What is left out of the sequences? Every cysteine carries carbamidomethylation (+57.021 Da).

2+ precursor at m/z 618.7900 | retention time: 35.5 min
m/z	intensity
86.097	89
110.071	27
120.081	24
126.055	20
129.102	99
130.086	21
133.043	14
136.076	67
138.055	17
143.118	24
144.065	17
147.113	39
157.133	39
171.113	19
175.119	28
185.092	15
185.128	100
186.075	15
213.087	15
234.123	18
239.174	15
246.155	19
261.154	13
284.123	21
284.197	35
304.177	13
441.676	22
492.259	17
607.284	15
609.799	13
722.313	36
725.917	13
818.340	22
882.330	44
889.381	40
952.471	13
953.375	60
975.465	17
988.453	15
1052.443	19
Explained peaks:
| m/z | ion |
|---|---|
| 86.10 | L/I immonium |
| 133.04 | C(cam) immonium |
| 143.12 | internal-AV-CO |
| 157.13 | a2 |
| 171.11 | internal-AV |
| 175.12 | y1 |
| 185.13 | b2 |
| 284.20 | b3 |
| 441.68 | y7(2+) |
| 492.26 | y4 |
| 607.28 | y5 |
| 722.31 | y6 |
| 818.34 | y7-CH4SO |
| 882.33 | y7 |
| 889.38 | y8-CH4SO |
| 953.38 | y8 |
| 988.45 | y9-CH4SO |
| 1052.44 | y9 |
Proposed peptides:
1) LAVACDDGM(+15.99)IR, probability 99%
Modified residues: oxidation on M9 | Formula: C49H85N15O18S2 | Calculated monoisotopic mass: 1235.5638 Da | Precursor error: +1.3 ppm | Share of listed intensity explained: 54% | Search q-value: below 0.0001 | Precursor neutral mass: 1235.565 Da

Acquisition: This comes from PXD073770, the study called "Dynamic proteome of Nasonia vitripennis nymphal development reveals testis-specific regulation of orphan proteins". Taxon: Nasonia vitripennis. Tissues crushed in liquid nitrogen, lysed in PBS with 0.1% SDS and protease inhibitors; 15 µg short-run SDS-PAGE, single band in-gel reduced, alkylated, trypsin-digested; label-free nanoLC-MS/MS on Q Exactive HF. Digestion protease: trypsin. Acquisition was done on Q Exactive HF.